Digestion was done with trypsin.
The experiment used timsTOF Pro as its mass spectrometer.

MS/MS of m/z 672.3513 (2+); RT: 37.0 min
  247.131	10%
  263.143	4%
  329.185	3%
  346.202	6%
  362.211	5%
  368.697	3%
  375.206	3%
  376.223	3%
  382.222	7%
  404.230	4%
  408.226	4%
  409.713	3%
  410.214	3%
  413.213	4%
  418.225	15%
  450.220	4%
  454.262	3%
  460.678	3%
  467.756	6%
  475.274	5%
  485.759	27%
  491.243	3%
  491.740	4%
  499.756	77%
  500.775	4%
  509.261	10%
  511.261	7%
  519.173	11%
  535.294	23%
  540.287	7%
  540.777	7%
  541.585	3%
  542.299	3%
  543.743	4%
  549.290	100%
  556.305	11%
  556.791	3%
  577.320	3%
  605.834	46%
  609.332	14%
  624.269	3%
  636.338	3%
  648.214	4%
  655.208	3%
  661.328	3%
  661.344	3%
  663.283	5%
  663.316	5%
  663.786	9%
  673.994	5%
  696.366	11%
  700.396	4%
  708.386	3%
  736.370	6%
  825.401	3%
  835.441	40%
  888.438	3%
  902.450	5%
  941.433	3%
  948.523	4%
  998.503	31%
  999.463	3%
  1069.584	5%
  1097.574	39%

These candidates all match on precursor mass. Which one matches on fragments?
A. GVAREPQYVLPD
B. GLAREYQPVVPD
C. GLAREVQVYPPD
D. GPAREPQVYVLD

Best fit: D
b and y ions matched in the spectrum: 1 for A, 2 for B, 1 for C and 14 for D.

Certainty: 0.99
Fragment annotation: 247.131: y2; 346.202: y3; 368.697: b7++; 376.223: internal-YVL; 382.222: b4; 409.713: b8-NH3++; 418.225: b8++; 491.243: y4-H2O; 499.756: b9++; 509.261: y4; 511.261: b5; 540.287: b10-H2O++; 540.777: b10-NH3++; 549.290: b10++; 605.834: b11++; 736.370: b7; 835.441: b8; 998.503: b9; 1069.584: a10; 1097.574: b10